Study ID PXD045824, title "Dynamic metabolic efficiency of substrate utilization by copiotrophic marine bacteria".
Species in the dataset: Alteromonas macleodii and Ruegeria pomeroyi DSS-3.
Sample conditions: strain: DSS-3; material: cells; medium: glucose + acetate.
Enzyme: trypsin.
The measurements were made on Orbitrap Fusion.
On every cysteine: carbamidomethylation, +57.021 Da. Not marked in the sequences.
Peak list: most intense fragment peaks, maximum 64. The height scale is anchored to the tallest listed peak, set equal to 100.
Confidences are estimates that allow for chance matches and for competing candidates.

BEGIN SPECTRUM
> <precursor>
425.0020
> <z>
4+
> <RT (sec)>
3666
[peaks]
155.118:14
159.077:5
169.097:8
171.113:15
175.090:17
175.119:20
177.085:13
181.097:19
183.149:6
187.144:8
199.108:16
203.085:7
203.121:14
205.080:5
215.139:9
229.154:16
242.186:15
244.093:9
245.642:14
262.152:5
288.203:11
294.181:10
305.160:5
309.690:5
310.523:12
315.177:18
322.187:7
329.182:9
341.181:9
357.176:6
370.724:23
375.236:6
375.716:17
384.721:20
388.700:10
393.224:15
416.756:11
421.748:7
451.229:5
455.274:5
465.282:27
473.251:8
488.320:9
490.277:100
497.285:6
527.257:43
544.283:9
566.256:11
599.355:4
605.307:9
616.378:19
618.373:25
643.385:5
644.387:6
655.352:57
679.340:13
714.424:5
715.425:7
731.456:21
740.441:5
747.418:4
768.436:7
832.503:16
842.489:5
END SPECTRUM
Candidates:
  SARPDKIPTLKPAFR: almost certain, 99%
Formula: C77H129N23O20 | Monoisotopic mass: 1695.9784 Da | Intensity explained: 66% | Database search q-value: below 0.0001 | Taxon: Ruegeria pomeroyi | Stretches of unproven order: S1-A2
Labelled peaks:
- b2, 159.077
- internal-PA, 169.097
- internal-PT-CO, 171.113
- y1, 175.119
- internal-PT-H2O, 181.097
- internal-TL-CO, 187.144
- internal-PT, 199.108
- internal-TL, 215.139
- internal-KI, 242.186
- y4²⁺, 245.642
- y2-NH3, 305.160
- y5²⁺, 309.690
- y8³⁺, 310.523
- b3, 315.177
- y2, 322.187
- internal-PDK, 341.181
- b7-H2O²⁺, 375.716
- b7²⁺, 384.721
- y3, 393.224
- y7²⁺, 416.756
- y8²⁺, 465.282
- y4-NH3, 473.251
- y4, 490.277
- internal-RPDK, 497.285
- b5, 527.257
- y5, 618.373
- y11²⁺, 643.385
- b6, 655.352
- y6-NH3, 714.424
- y6, 731.456
- a7, 740.441
- b7, 768.436
- y7, 832.503